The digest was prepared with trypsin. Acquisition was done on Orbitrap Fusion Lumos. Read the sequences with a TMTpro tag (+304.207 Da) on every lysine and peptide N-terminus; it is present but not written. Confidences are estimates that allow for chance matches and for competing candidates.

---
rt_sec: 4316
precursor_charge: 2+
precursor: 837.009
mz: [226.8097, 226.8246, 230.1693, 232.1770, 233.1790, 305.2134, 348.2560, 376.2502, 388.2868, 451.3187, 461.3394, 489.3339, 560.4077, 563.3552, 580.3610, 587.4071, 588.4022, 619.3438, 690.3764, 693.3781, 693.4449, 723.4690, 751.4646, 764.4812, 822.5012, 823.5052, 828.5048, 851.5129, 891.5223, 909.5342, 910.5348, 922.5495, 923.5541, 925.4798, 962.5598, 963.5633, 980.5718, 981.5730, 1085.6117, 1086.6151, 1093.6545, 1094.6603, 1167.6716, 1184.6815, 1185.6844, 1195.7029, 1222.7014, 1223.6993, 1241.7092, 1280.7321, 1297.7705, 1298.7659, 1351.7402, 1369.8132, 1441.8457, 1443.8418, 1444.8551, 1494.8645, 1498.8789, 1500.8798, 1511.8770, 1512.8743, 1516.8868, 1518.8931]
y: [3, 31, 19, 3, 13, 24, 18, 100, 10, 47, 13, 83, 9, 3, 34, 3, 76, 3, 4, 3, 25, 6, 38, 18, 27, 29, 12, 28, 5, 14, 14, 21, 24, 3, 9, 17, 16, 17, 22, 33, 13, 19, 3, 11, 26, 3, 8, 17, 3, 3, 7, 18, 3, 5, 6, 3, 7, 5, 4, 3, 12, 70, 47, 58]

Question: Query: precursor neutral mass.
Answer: Subtract 1.00728 from the m/z and multiply the result by 2: 1672.003 Da.

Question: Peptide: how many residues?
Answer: The peptide has 10 residues.

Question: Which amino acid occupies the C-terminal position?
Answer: Lysine, symbol K.

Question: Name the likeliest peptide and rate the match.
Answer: AIVYASALEK
Conf.: 99%

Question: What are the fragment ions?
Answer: 305.2134 intact tag | 348.2560 a1 | 376.2502 b1 | 451.3187 y1 | 461.3394 a2 | 489.3339 b2 | 560.4077 a3 | 580.3610 y2 | 588.4022 b3 | 693.4449 y3 | 723.4690 a4 | 751.4646 b4 | 764.4812 y4 | 822.5012 b5 | 851.5129 y5 | 891.5223 b6-H2O | 909.5342 b6 | 910.5348 b6 isotope | 922.5495 y6 | 923.5541 y6 isotope | 962.5598 b7-H2O | 980.5718 b7 | 981.5730 b7 isotope | 1085.6117 y7 | 1093.6545 b8 | 1184.6815 y8 | 1222.7014 b9 | 1280.7321 y9-NH3 | 1297.7705 y9

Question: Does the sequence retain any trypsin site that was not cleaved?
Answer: Missed cleavages: none.